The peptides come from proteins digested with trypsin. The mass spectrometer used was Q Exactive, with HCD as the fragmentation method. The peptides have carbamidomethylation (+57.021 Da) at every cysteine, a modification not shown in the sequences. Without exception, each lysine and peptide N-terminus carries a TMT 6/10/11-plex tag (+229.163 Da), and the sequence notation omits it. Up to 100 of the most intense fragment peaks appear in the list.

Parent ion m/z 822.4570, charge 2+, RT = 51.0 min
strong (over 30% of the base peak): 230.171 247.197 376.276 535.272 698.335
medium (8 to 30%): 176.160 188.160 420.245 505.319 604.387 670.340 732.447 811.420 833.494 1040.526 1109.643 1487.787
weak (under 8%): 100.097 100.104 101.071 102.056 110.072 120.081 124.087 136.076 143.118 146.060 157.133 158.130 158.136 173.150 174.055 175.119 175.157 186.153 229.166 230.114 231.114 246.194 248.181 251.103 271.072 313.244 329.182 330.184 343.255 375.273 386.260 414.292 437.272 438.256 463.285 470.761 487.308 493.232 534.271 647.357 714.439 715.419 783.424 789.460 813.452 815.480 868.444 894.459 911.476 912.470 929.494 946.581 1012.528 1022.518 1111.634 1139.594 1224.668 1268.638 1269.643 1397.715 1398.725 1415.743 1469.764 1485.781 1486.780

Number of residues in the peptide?
Residue count: 9.

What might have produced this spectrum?
W[Trp->Kynurenin]DYLTQVEK (good)

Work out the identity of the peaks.
m/z 376.276: y1
m/z 505.319: y2
m/z 604.387: y3
m/z 732.447: y4
m/z 833.494: y5
m/z 946.581: y6
m/z 1109.643: y7
m/z 1224.668: y8
m/z 420.245: b1
m/z 535.272: b2
m/z 698.335: b3
m/z 811.420: b4
m/z 912.470: b5
m/z 1040.526: b6
m/z 1139.594: b7
m/z 1268.638: b8
m/z 487.308: y2-H2O
m/z 714.439: y4-H2O
m/z 715.419: y4-NH3
m/z 815.480: y5-H2O
m/z 894.459: b5-H2O
m/z 1022.518: b6-H2O
m/z 670.340: a3
m/z 783.424: a4
m/z 1012.528: a6
m/z 813.452: precursor-H2O++
m/z 230.114: internal TQ
m/z 329.182: internal TQV
m/z 493.232: internal DYLT
m/z 101.071: immonium Q
m/z 102.056: immonium E
m/z 136.076: immonium Y
m/z 230.171: intact tag
m/z 1269.643: b8 13C

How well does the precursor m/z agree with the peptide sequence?
Theoretical m/z 822.4559; mass error +1.4 ppm.